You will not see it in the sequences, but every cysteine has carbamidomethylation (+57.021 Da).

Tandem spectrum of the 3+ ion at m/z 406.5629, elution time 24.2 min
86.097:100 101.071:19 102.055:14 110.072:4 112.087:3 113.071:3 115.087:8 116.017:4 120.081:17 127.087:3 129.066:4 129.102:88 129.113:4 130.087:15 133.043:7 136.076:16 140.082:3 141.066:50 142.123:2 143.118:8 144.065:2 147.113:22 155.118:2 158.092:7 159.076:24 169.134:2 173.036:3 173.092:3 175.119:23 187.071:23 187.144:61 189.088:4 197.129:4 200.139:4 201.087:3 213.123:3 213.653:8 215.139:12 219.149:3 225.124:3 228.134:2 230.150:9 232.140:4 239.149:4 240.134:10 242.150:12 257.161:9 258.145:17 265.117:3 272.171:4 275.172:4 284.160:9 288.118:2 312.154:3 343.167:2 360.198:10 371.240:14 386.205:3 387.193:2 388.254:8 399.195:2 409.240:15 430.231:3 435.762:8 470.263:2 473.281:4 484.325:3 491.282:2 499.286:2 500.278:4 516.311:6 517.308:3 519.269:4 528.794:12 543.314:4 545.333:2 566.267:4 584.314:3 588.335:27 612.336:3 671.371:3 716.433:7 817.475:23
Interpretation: ADTITKAELQK [99%]
Modified residues: none
Error: +0.5 ppm
Explained intensity: 51%
Cleavages seen: 9 of 10
Protein's organism: Dreissena polymorpha
Measured neutral mass: 1216.667 Da
Fragment assignments:
- immonium L/I, 86.097
- immonium Q, 101.071
- immonium E, 102.055
- y1-H2O, 129.102
- y1-NH3, 130.087
- y1, 147.113
- a2, 159.076
- b2, 187.071
- y2-H2O, 257.161
- y2-NH3, 258.145
- y2, 275.172
- b3, 288.118
- y3, 388.254
- y7++, 409.240
- int. TKAE, 430.231
- y4-H2O, 499.286
- y4-NH3, 500.278
- y9++, 516.311
- y4, 517.308
- y5, 588.335
- b6-H2O, 612.336
- y6, 716.433
- y7, 817.475

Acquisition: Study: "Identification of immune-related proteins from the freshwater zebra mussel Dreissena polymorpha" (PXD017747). Origin (species): Dreissena polymorpha. Cleavage enzyme: trypsin. Mass spectrometer used: Q Exactive HF.